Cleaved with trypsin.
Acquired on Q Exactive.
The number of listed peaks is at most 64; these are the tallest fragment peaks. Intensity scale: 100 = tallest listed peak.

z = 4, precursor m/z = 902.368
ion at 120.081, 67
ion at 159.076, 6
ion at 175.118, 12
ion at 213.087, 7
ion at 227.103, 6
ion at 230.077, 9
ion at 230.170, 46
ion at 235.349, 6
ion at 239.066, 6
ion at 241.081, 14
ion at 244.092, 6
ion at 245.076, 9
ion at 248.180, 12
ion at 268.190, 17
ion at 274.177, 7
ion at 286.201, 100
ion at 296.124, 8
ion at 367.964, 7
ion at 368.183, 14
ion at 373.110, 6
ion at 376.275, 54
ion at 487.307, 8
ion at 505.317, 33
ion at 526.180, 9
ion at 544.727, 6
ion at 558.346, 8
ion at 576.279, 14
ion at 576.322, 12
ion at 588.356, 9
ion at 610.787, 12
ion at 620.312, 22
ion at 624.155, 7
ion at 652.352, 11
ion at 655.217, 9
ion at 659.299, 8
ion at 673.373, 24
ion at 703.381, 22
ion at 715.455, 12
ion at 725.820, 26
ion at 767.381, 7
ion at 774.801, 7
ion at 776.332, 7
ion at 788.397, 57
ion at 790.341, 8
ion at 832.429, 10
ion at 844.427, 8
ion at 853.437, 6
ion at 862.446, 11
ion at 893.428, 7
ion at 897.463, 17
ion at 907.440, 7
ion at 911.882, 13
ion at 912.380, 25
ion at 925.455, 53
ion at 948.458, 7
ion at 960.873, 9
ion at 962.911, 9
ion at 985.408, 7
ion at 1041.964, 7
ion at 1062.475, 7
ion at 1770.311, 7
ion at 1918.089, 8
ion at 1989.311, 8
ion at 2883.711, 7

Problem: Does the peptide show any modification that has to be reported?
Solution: Yes. To be listed: a TMT 6/10/11-plex tag on the N-terminus, phosphorylation on S9, oxidation on M24 and a TMT 6/10/11-plex tag on K26.

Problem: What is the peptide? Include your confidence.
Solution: (+229.16)-SQLDDHPES(+79.97)DDEENFIDANDDEDM(+15.99)EK(+229.16)
Match confidence: 99%

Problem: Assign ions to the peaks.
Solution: Imm-F 120.081 | internal-PE 227.103 | internal-ND 230.077 | whole tag 230.170 | internal-EN 244.092 | internal-DE 245.076 | y1 376.275 | y2-H2O 487.307 | y2 505.317 | b3 558.346 | b8++ 576.279 | y3-CH4SO 588.356 | b9-H3PO4++ 610.787 | internal-PES(+79.97)DD 624.155 | y3 652.352 | b4 673.373 | y4-CH4SO 703.381 | b11-H3PO4++ 725.820 | y4 767.381 | b11++ 774.801 | b5 788.397 | b12-H3PO4++ 790.341 | y5-CH4SO 832.429 | a6 897.463 | b6-H2O 907.440 | b14-H3PO4++ 911.882 | b14-H3PO4++ isotope 912.380 | b6 925.455 | b14++ 960.873 | b15-H3PO4++ 985.408 | b16-H3PO4++ 1041.964 | y7-CH4SO 1062.475

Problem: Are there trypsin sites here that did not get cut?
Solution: No missed sites.

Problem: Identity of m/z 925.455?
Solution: Ion b6 is the peak at m/z 925.455: the first 6 residues (SQLDDH), charge 1+.

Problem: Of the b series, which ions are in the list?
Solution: b3, b4, b5, b6, b8, b11 and b14.